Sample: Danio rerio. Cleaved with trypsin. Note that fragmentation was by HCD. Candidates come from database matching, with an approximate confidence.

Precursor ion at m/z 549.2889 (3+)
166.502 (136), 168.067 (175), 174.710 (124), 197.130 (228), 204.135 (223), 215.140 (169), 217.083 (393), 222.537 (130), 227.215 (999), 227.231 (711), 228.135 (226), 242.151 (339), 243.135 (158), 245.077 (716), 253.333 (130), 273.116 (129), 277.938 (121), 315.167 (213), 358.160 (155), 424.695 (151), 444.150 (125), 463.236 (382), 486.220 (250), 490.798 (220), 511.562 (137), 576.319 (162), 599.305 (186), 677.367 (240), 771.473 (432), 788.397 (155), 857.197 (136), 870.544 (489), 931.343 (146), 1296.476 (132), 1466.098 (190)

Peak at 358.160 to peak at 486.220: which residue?
Delta = 128.060; match: glutamine (Q) (residue mass 128.059).

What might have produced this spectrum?
N(deam)ELQIELQTLMQGK - 95%

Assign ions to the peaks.
y2 (204.14) | a2 (217.08) | b2 (245.08) | y3-NH3 (315.17) | b3 (358.16) | y4 (463.24) | b4 (486.22) | y5 (576.32) | b5 (599.31) | y6 (677.37) | y7-NH3 (788.40)

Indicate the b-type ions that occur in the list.
b2, b3, b4 and b5.

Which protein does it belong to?
Myosin-9 isoform X1 (myh9b, A0AC58J082), residues 1230 to 1243.